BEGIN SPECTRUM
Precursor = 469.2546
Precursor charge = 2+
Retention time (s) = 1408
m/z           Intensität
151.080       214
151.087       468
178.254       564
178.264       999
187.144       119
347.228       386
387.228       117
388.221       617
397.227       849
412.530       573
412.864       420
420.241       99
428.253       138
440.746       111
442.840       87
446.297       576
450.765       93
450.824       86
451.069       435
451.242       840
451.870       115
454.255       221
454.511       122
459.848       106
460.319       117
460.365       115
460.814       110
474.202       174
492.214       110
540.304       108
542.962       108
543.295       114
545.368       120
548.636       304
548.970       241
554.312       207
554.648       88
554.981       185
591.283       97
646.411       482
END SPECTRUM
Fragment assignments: 397.23 y7²⁺; 388.22 y7-H2O²⁺; 446.30 y4; 646.41 y6; 347.23 y3; 474.20 b5-H2O; 545.37 y5; 440.75 y8²⁺; 492.21 b5; 591.28 b6
Shortlist:
- GSM(ox)TVVTVK | 0.99
Mods: oxidation on M3
Elemental formula: C39H72N10O14S
Monoisotopic mass: 936.4950 Da
Precursor error: -0.4 ppm
Bonds covered: 6 of 8
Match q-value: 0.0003
Order taken from the database: T7-K9

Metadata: Species of origin: Homo sapiens. Sample details: material: brain tumor tissue; clinical group: medulloblastoma; extract: HLA class I immunoprecipitation (W6/32). Undigested sample; no protease applied. The spectra come from Orbitrap Fusion Lumos, and fragmentation was by CID.